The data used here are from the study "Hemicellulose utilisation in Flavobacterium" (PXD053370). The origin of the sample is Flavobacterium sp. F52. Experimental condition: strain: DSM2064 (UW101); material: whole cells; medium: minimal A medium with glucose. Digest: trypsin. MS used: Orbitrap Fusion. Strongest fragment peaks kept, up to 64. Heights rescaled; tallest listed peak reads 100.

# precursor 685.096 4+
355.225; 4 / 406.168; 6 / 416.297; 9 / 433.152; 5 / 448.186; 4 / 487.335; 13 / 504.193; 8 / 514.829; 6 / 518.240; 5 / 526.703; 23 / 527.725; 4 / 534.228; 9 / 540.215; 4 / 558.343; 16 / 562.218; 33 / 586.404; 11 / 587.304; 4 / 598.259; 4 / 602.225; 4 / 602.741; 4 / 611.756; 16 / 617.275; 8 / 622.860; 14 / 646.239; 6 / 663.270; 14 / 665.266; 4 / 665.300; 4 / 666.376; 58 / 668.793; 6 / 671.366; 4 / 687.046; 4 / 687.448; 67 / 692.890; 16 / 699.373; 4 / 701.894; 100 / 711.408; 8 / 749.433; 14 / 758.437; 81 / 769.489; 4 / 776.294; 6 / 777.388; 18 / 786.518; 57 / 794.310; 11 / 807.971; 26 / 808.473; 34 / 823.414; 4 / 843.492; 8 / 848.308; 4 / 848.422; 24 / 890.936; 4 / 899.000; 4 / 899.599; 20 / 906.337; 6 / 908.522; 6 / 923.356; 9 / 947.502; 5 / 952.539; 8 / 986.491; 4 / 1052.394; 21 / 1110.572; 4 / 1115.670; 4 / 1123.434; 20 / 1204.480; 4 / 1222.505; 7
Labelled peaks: y3 416.297 | y4 487.335 | y5 586.404 | y6 687.448 | y7 786.518 | y8 899.599 | y9(2+) 514.829 | y10 1115.670 | y10(2+) 558.343 | y11(2+) 622.860 | y12(2+) 666.376 | y13(2+) 701.894 | y14(2+) 758.437 | y15(2+) 807.971 | y16(2+) 843.492 | b4 406.168 | b5 534.228 | b6 663.270 | b7 794.310 | b8 923.356 | b9 1052.394 | b10 1123.434 | b11 1222.505 | y7-17 769.489 | y13-18(2+) 692.890 | y14-18(2+) 749.433 | y17-18(2+) 899.000 | b6-17 646.239 | b7-18 776.294 | b8-17 906.337 | b11-18 1204.480 | internal SESE 433.152 | y15(2+)+i 808.473
What it could be:
  FGSNQEMEEAVLASESELVTVALKR (prob. 0.99)
PTMs: none | Calculated mass: 2736.3640 Da | Cleavages seen: 19 of 24 | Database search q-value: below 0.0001